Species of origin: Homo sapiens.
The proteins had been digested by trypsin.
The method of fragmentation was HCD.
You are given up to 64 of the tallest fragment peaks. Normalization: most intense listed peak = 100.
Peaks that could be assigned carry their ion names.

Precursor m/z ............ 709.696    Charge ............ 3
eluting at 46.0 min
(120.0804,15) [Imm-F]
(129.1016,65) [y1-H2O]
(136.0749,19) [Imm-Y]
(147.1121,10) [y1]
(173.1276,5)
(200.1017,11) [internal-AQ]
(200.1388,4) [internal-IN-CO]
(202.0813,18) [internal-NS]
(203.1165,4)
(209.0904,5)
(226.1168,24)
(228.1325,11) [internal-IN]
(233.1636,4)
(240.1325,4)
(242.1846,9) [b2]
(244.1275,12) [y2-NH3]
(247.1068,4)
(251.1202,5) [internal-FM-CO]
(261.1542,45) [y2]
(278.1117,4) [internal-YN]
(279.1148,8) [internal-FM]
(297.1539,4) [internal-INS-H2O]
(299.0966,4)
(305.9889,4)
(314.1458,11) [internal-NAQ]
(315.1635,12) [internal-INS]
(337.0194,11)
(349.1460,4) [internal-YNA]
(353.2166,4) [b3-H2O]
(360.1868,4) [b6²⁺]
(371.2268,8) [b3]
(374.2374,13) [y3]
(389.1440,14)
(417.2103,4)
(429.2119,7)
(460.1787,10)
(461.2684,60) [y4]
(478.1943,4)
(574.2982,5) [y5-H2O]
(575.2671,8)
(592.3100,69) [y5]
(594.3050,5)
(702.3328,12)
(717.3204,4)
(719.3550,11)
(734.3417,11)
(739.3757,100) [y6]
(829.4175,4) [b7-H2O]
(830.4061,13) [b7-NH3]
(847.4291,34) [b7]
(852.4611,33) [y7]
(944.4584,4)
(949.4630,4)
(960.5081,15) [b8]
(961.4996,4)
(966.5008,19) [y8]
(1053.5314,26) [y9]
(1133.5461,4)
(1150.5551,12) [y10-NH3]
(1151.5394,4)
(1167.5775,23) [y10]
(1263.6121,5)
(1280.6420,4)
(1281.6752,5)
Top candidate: IKEYNAQINSNLFMSLNK
Confidence in the match: 99%
Alternative assignments: none
Modified residues: none
Calculated mass: 2126.0830 Da
Share of listed intensity explained: 79%
Cleavages seen: 14 of 17
Protein: Ras association domain-containing protein 1 (RASSF1, Q9NS23)
Residues: 143-160
Taxon: Homo sapiens
Precursor neutral mass: 2126.066 Da
Order taken from the database: I1-K2, Y4-A6